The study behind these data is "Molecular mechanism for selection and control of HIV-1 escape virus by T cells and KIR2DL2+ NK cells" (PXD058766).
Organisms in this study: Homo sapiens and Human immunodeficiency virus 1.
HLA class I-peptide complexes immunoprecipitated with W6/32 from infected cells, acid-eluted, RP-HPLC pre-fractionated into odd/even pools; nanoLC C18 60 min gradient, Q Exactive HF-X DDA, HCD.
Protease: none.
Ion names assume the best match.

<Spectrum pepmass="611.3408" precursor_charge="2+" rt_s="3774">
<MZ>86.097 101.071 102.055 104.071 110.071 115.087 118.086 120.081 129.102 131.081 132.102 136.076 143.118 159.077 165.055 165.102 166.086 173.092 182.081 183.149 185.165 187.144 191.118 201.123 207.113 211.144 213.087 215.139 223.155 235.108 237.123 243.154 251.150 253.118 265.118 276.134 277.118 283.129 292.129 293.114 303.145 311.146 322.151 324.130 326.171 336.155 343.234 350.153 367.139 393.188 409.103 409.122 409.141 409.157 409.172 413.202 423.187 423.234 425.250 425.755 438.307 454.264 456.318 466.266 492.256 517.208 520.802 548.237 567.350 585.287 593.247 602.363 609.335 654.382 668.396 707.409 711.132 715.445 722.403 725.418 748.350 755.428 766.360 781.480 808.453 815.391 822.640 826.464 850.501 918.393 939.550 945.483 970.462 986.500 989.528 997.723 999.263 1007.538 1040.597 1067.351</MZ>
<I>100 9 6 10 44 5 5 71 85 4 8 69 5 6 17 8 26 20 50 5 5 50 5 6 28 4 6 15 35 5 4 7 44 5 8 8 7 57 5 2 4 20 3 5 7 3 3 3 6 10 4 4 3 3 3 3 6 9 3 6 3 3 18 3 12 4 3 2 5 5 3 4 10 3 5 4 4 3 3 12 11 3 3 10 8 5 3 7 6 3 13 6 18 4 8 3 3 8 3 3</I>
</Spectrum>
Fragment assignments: y1 at 182.081 | y2 at 283.129 | y7 at 766.360 | y9 at 1007.538 | b2 at 215.139 | b3 at 343.234 | b4 at 456.318 | b6 at 668.396 | b7 at 781.480 | b9 at 939.550 | b10 at 1040.597 | b10(2+) at 520.802 | y2-H2O at 265.118 | y3-H2O at 336.155 | y4-H2O at 423.187 | y7-H2O at 748.350 | y9-H2O at 989.528 | b4-H2O at 438.307 | b8-H2O at 850.501 | b8-H2O(2+) at 425.755 | a2 at 187.144 | internal-LPD at 326.171 | internal-PDIS at 413.202 | internal-KLPD at 454.264 | internal-PDISAT at 585.287 | imm. L/I at 86.097 | imm. Y at 136.076
Call: TIKLPDISATY
Confidence in the match: confident, 99%
Modifications: none
Error: +1.5 ppm
Protein match: Protein FAM135A (FAM135A, Q9P2D6)
Neutral mass: 1220.667 Da